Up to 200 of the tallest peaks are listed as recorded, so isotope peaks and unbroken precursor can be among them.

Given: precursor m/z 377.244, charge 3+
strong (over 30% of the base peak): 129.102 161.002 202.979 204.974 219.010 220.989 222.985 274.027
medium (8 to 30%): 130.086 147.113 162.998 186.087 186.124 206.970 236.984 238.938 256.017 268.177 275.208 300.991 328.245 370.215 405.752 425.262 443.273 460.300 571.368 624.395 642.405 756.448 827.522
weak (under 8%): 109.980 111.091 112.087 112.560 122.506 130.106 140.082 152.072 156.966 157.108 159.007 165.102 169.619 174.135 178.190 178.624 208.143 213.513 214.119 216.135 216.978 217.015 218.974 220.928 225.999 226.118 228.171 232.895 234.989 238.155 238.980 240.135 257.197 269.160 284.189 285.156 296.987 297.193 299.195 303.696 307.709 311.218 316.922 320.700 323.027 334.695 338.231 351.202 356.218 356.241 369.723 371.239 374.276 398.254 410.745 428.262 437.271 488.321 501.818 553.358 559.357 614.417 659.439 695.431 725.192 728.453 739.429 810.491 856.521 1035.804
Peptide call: RKASKANVKK
ID confidence: 0.99
Chemical formula: C48H92N18O13
Bonds covered: 7 of 9
Organism: Caenorhabditis elegans
Observed mass: 1128.710 Da
Order taken from the database: R1-A3
Explained peaks:
imm R-NH3	112.087
y(1)-H2O	129.102
y(1)-NH3	130.086
y(1)-H2O iso1	130.106
y(1)	147.113
b(3)-H2O^2	169.619
b(3)^2	178.624
y(2)-H2O	257.197
b(2)-NH3	268.177
y(2)	275.208
internal ANV	285.156
a(3)	328.245
b(3)-H2O	338.231
b(3)	356.241
b(7)-H2O^2	369.723
b(7)-NH3^2	370.215
prec-H2O^3	371.239
y(3)	374.276
b(4)-H2O	425.262
b(8)^2	428.262
b(4)	443.273
y(4)	488.321
b(5)-H2O	553.358
y(5)	559.357
b(5)	571.368
b(6)-H2O	624.395
b(6)	642.405
a(7)	728.453
b(7)-NH3	739.429
b(7)	756.448

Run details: Taxon: Caenorhabditis elegans. The sample: strain: syp-4::ha(ie29); gfp::cosa-1(meIs8); genotype: HA-tagged SYP-4, GFP-tagged COSA-1; material: meiotic nuclei from germline; time: young adult (48 hours after L1); medium: peptone-enriched nematode growth medium with E. coli OP50; treatment: bait: anti-HA antibody (SYP-4::HA); extract: anti-HA immunoprecipitation, in-gel digestion. Digestion: chymotrypsin.